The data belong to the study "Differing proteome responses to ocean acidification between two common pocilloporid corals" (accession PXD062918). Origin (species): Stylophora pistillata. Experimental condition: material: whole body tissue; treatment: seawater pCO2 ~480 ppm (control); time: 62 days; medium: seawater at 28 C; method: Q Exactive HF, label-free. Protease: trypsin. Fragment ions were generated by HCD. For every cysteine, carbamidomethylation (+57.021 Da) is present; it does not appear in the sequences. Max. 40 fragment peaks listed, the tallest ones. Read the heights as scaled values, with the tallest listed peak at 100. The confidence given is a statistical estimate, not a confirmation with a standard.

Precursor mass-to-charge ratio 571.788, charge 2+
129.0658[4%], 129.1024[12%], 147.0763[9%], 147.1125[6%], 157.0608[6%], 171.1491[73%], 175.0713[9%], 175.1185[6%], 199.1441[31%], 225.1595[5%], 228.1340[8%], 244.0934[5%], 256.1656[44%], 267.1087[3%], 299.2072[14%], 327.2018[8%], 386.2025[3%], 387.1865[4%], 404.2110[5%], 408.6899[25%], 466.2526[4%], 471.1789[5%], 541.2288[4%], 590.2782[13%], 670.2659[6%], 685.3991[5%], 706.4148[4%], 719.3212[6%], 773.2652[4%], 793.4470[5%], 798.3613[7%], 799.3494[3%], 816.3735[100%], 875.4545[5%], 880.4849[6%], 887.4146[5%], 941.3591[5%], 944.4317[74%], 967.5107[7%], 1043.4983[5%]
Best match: VVGAPEGEQEK
Chance of being right: 99%
Intensity explained: 84%
Cleavages seen: 8 of 10
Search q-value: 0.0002
Protein: D-inositol 3-phosphate glycosyltransferase (mshA, A0A2B4S8C5)
Protein positions: 234-244
Species: Stylophora pistillata
Measured neutral mass: 1141.561 Da
Labelled peaks:
129.0658[4%] internal GA, 129.1024[12%] y1-H2O, 147.0763[9%] ?, 147.1125[6%] y1, 157.0608[6%] ?, 171.1491[73%] a2, 175.0713[9%] ?, 175.1185[6%] ?, 199.1441[31%] b2, 225.1595[5%] ?, 228.1340[8%] internal VGA, 244.0934[5%] ?, 256.1656[44%] b3, 267.1087[3%] ?, 299.2072[14%] a4, 327.2018[8%] b4, 386.2025[3%] y3-H2O, 387.1865[4%] y3-NH3, 404.2110[5%] y3, 408.6899[25%] y7^2+, 466.2526[4%] ?, 471.1789[5%] ?, 541.2288[4%] internal PEGEQ, 590.2782[13%] y5, 670.2659[6%] internal PEGEQE, 685.3991[5%] ?, 706.4148[4%] ?, 719.3212[6%] y6, 773.2652[4%] ?, 793.4470[5%] ?, 798.3613[7%] y7-H2O, 799.3494[3%] y7-NH3, 816.3735[100%] y7, 875.4545[5%] ?, 880.4849[6%] ?, 887.4146[5%] y8, 941.3591[5%] ?, 944.4317[74%] y9, 967.5107[7%] ?, 1043.4983[5%] y10